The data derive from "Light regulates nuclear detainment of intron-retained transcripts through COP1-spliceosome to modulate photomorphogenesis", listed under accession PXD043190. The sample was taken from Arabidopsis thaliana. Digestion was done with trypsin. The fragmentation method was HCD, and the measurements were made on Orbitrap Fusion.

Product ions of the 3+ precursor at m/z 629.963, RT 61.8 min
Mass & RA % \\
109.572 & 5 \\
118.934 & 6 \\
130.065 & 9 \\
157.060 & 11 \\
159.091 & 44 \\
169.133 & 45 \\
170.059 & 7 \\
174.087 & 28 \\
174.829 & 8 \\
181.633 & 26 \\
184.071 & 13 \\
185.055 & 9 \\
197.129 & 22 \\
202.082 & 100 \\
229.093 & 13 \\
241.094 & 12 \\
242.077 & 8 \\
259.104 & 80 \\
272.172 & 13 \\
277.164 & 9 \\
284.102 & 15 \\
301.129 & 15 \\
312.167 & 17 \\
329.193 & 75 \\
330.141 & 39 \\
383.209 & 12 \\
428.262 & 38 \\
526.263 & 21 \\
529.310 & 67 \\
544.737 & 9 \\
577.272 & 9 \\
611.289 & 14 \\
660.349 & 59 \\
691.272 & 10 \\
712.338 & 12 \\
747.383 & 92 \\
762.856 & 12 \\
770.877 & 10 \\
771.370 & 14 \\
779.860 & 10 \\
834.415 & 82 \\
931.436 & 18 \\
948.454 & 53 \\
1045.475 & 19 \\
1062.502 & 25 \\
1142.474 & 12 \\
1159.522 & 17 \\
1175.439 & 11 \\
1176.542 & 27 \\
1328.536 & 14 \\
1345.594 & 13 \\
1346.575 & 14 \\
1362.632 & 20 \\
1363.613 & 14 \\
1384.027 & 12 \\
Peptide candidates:
1. NSGAPVWNNNSSMTVGPR (confidence 0.99)
Modifications: none | Chemical formula: C78H122N26O27S | Monoisotopic mass: 1886.8693 Da | Backbone bonds with an ion: 14 of 17 | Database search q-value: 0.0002 | Termini: one end was not made by the enzyme
Fragment annotation:
* 272.172 = y2
* 329.193 = y3
* 428.262 = y4
* 529.310 = y5
* 660.349 = y6
* 747.383 = y7
* 834.415 = y8
* 948.454 = y9
* 1062.502 = y10
* 1176.542 = y11
* 1362.632 = y12
* 202.082 = b2
* 259.104 = b3
* 330.141 = b4
* 526.263 = b6
* 712.338 = b7
* 312.167 = y3-NH3
* 931.436 = y9-NH3
* 1045.475 = y10-NH3
* 1159.522 = y11-NH3
* 1345.594 = y12-NH3
* 770.877 = y14-H2O 2+
* 771.370 = y14-NH3 2+
* 184.071 = b2-H2O
* 185.055 = b2-NH3
* 241.094 = b3-H2O
* 242.077 = b3-NH3
* 174.087 = a2
* 169.133 = internal PV-CO
* 197.129 = internal PV
* 229.093 = internal NN
* 301.129 = internal WN
* 383.209 = internal PVW
* 159.091 = Imm-W